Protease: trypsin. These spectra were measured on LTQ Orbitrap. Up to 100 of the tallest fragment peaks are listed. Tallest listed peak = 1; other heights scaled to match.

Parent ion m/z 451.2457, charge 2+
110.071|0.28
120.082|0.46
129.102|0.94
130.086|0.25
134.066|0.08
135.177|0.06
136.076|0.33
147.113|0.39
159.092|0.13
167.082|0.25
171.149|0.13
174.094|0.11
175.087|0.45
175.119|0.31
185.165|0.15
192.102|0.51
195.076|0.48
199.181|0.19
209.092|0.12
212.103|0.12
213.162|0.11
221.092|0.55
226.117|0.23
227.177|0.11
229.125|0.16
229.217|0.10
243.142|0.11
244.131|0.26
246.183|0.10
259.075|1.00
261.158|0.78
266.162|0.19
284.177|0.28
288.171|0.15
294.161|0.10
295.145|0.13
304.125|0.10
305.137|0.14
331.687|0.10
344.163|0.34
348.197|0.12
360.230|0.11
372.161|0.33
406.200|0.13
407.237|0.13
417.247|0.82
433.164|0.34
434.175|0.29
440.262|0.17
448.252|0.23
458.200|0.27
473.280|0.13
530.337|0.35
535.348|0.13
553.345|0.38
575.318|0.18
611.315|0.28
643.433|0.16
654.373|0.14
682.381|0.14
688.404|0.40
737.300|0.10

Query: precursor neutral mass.
900.477 Da, calculated as (m/z − 1.00728) × 2.

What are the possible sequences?
[Gln->pyro-Glu]-QM[Oxidation]IIGVNK, firm, 99%

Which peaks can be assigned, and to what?
147.113 y1, 261.158 y2, 360.230 y3, 417.247 y4, 530.337 y5, 259.075 b2, 372.161 b3, 129.102 y1-H2O, 130.086 y1-NH3, 244.131 y2-NH3, 195.076 b2-CH4SO, 344.163 a3